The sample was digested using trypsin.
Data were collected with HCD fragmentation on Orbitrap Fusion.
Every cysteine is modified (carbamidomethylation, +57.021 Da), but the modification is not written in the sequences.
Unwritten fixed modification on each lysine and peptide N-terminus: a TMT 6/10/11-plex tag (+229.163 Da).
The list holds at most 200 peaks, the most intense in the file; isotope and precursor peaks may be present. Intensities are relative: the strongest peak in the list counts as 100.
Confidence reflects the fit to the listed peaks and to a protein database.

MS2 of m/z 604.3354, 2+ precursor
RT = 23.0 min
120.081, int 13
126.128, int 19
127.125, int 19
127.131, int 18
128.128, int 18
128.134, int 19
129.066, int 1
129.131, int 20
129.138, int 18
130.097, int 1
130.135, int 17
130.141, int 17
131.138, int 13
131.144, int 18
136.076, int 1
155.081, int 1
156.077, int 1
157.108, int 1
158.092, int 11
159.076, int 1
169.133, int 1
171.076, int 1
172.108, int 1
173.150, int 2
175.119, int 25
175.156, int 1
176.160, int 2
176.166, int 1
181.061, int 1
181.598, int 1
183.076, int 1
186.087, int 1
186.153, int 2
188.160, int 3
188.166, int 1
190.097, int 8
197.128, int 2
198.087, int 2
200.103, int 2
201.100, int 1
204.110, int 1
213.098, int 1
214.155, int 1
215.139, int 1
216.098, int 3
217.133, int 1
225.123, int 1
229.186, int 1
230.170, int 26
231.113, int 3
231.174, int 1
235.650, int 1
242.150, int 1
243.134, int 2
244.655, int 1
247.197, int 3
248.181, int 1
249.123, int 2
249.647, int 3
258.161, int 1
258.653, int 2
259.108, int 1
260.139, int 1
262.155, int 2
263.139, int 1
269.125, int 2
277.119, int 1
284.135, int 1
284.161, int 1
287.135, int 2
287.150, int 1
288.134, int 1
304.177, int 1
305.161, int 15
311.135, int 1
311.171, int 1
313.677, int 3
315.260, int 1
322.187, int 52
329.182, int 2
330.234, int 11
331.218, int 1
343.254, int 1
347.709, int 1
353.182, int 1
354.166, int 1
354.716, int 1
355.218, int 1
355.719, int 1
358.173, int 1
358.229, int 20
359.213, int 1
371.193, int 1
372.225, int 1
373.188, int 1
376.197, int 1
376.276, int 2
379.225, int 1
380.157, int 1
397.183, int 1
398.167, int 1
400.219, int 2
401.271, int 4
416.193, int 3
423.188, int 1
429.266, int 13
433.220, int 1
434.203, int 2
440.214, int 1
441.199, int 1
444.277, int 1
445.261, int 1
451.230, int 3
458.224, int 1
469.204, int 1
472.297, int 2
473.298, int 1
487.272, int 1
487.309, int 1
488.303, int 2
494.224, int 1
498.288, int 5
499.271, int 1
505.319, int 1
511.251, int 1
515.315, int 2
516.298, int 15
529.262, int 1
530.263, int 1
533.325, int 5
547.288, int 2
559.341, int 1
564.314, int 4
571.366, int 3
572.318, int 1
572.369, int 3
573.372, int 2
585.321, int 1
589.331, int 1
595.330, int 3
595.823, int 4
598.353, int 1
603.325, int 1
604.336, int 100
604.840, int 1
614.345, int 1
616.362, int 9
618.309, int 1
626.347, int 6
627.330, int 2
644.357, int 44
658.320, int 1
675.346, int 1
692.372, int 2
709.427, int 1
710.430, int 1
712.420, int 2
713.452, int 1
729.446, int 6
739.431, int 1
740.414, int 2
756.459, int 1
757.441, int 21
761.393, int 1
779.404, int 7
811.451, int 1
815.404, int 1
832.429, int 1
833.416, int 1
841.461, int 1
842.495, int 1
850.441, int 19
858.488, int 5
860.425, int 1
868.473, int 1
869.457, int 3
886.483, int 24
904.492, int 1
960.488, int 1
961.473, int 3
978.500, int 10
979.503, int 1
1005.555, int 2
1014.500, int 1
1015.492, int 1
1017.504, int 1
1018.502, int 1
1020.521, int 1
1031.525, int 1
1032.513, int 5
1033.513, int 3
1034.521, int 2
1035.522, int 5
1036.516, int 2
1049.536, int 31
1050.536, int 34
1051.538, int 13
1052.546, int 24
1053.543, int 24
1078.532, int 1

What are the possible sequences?
1) QASQLEFR, 0.99

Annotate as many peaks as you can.
604.336 [parent++] | 322.187 [y2] | 644.357 [b4] | 230.170 [whole tag] | 175.119 [y1] | 886.483 [b6] | 757.441 [b5] | 358.229 [b1] | 129.131 [reporter ion] | 127.125 [reporter ion] | 850.441 [y7] | 126.128 [reporter ion] | 128.134 [reporter ion] | 131.144 [reporter ion] | 128.128 [reporter ion] | 127.131 [reporter ion] | 129.138 [reporter ion] | 130.135 [reporter ion] | 130.141 [reporter ion] | 516.298 [b3] | 305.161 [y2-NH3] | 429.266 [b2] | 131.138 [reporter ion] | 120.081 [immonium F] | 158.092 [y1-NH3] | 330.234 [a1] | 616.362 [a4] | 779.404 [y6] | 729.446 [a5] | 626.347 [b4-H2O] | 498.288 [b3-H2O] | 858.488 [a6] | 595.823 [parent-NH3++] | 401.271 [a2] | 564.314 [y4] | 216.098 [internal-SQ] | 869.457 [b6-NH3] | 451.230 [y3] | 595.330 [parent-H2O++] | 488.303 [a3] | 287.135 [internal-ASQ] | 249.123 [internal-EF-CO] | 269.125 [internal-ASQ-H2O] | 692.372 [y5] | 243.134 [internal-LE] | 400.219 [internal-ASQL] | 627.330 [b4-NH3] | 434.203 [y3-NH3] | 740.414 [b5-NH3] | 547.288 [y4-NH3] | 198.087 [internal-SQ-H2O] | 329.182 [internal-SQL] | 458.224 [internal-SQLE] | 675.346 [y5-NH3] | 371.193 [internal-QLE] | 868.473 [b6-H2O] | 242.150 [internal-QL] | 832.429 [y7-H2O] | 231.174 [whole tag isotope] | 157.108 [y1-H2O] | 259.108 [internal-EF-H2O] | 225.123 [internal-LE-H2O] | 499.271 [b3-NH3] | 433.220 [y3-H2O] | 159.076 [internal-AS] | 311.171 [internal-SQL-H2O] | 739.431 [b5-H2O] | 215.139 [internal-LE-CO] | 604.840 [parent++ isotope] | 833.416 [y7-NH3] | 353.182 [internal-QLE-H2O] | 304.177 [y2-H2O] | 761.393 [y6-H2O] | 214.155 [internal-QL-CO] | 277.119 [internal-EF]

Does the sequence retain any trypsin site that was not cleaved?
No, none.

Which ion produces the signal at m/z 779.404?
The peak at m/z 779.404 belongs to y6, i.e. the last 6 residues (SQLEFR), charge 1+.